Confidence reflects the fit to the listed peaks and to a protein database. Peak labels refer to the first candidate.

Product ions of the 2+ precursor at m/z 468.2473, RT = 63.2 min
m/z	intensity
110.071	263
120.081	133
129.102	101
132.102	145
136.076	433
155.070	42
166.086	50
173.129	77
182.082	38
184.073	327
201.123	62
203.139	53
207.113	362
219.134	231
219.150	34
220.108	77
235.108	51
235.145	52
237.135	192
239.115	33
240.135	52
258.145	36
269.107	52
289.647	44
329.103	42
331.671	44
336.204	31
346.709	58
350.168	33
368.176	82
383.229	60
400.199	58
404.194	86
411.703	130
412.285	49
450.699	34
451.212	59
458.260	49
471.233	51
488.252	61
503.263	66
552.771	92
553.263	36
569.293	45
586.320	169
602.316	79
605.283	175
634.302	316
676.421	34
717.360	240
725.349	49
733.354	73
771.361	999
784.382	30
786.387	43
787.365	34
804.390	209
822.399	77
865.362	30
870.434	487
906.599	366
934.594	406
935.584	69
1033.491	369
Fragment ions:
ion	m/z
b6	717.360
y2	219.134
b7	804.390
b5	586.320
y1	132.102
y2-H2O	201.123
b2-H2O	240.135
b4	458.260
b5-NH3	569.293
b7-H2O	786.387
b2	258.145
b7-NH3	787.365
Candidate sequences:
1) KESLQMSL, probability 98%
Modified residues: none
Mass error: +0.7 ppm
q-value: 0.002
Protein: Protein transport protein Sec23B (SEC23B, Q15437)
Taxon: Homo sapiens
Precursor neutral mass: 934.480 Da
Residues whose order the peaks leave open: K1-E2, S3-L4

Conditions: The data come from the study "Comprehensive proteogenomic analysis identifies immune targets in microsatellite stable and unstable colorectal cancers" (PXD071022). The origin of the sample is Homo sapiens. The sample: material: primary tumor tissue (large intestine); clinical group: colorectal adenocarcinoma; extract: HLA class I peptides (W6/32 immunoprecipitation). There was no protease digestion in this experiment. Recorded on Orbitrap Ascend.